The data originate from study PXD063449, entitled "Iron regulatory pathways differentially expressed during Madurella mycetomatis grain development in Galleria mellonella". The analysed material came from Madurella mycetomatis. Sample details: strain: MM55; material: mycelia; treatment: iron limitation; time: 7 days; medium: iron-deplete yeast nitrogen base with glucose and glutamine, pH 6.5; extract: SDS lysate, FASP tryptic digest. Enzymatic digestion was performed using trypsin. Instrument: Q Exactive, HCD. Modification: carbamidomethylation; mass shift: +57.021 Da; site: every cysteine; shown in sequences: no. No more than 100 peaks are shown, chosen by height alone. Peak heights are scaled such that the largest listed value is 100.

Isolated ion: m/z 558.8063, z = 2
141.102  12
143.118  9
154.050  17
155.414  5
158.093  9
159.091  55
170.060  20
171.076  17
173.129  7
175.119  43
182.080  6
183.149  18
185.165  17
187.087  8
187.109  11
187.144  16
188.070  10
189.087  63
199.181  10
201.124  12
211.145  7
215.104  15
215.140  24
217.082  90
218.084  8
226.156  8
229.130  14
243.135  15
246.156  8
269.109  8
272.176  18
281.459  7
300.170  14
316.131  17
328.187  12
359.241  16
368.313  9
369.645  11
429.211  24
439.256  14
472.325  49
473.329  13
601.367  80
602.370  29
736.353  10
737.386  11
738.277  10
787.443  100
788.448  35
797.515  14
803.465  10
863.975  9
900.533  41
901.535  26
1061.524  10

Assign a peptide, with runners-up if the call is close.
SELWELIAR (very high)

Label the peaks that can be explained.
| m/z | ion |
|---|---|
| 175.12 | y1 |
| 246.16 | y2 |
| 359.24 | y3 |
| 472.33 | y4 |
| 601.37 | y5 |
| 787.44 | y6 |
| 900.53 | y7 |
| 217.08 | b2 |
| 158.09 | y1-17 |
| 229.13 | y2-17 |
| 189.09 | a2 |
| 215.14 | int(EL-28) |
| 243.14 | int(EL) |
| 272.18 | int(LW-28) |
| 300.17 | int(LW) |
| 316.13 | int(WE) |
| 429.21 | int(ELW) |
| 159.09 | imm W |
| 218.08 | b2+i |
| 473.33 | y4+i |
| 602.37 | y5+i |
| 788.45 | y6+i |
| 901.54 | y7+i |

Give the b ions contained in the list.
b2.

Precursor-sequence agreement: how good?
From the calculated m/z, 558.8060, an error of +0.5 ppm follows.